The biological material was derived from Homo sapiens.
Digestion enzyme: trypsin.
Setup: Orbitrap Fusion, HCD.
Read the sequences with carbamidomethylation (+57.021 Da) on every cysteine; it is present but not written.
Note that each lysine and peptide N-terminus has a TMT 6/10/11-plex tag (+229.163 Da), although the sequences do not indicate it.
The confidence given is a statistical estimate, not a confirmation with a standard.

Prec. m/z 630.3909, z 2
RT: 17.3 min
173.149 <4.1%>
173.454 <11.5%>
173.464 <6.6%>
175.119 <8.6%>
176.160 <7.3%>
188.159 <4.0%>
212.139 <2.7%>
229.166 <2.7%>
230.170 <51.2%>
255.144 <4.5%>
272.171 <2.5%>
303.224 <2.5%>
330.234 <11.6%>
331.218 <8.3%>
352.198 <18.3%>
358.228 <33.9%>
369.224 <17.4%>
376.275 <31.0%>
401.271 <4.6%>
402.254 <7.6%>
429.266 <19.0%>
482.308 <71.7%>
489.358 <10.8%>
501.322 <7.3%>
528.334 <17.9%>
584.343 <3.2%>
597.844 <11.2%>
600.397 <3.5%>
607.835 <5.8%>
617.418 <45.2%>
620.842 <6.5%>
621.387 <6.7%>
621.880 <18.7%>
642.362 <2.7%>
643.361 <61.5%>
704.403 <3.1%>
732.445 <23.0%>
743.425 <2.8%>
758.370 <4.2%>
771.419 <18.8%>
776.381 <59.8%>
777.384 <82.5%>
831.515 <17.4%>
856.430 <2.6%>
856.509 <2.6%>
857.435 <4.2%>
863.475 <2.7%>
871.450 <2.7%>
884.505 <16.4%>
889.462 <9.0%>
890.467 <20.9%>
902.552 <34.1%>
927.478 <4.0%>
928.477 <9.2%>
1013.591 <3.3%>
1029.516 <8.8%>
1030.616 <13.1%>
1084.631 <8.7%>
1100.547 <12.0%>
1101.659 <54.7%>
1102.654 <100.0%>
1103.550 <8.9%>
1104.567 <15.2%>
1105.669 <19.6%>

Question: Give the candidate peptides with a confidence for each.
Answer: QAVDQIK (prob. 99%)

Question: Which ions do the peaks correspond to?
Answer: y(1) 376.275, y(2) 489.358, y(3) 617.418, y(4) 732.445, y(5) 831.515, y(6) 902.552, b(1) 358.228, b(2) 429.266, b(3) 528.334, b(4) 643.361, b(5) 771.419, b(6) 884.505, y(3)-NH3 600.397, a(1) 330.234, a(2) 401.271, a(5) 743.425, a(6) 856.509, precursor-H2O++ 621.387, precursor-NH3++ 621.880, tag ion 230.170